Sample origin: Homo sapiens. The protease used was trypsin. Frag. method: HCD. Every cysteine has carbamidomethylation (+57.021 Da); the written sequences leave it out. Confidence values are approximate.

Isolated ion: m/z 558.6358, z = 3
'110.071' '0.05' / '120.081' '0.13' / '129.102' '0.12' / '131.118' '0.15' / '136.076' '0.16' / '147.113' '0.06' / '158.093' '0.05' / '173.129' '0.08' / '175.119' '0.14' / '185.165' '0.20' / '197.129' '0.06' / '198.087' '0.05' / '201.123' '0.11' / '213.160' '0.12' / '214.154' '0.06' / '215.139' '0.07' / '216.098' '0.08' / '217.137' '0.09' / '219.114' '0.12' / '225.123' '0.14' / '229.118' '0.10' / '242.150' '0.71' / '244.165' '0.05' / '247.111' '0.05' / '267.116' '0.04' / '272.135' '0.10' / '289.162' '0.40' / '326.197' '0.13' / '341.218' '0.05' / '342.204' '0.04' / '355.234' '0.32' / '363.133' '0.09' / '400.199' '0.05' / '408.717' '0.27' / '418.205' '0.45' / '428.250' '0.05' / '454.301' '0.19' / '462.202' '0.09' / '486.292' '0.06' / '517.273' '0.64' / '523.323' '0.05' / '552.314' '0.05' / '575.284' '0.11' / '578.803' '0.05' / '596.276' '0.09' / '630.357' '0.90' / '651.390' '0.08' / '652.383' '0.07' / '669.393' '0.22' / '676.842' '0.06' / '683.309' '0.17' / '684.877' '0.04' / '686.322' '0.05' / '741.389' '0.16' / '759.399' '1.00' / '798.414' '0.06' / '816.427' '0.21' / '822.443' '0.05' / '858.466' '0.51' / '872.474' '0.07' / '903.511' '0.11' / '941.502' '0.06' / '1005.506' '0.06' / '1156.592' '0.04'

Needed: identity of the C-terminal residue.
Arginine (R)

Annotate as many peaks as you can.
175.119 y1 +R, 289.162 y2 +N, 418.205 y3 +E, 517.273 y4 +V, 630.357 y5 +L, 759.399 y6 +E, 858.466 y7 +V, 1005.506 y8 +M(ox), 242.150 b2 +IQ, 355.234 b3 +I, 454.301 b4 +V, 669.393 b6 +SQ, 816.427 b7 +M(ox), 158.093 y1-NH3, 272.135 y2-NH3, 741.389 y6-H2O, 941.502 y8-CH4SO, 1156.592 y10-CH4SO, 225.123 b2-NH3, 523.323 b5-H2O, 798.414 b7-H2O, 214.154 a2, 185.165 internal IV-CO, 198.087 internal SQ-H2O, 201.123 internal VE-CO, 213.160 internal IV, 216.098 internal SQ, 219.114 internal M(ox)V-CO, 229.118 internal VE, 247.111 internal M(ox)V, 341.218 internal QIV, 342.204 internal VEL, 363.133 internal SQM(ox), 428.250 internal QIVS, 462.202 internal VSQM(ox)

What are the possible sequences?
{"IQIVSQM(ox)VELVENR": 0.99}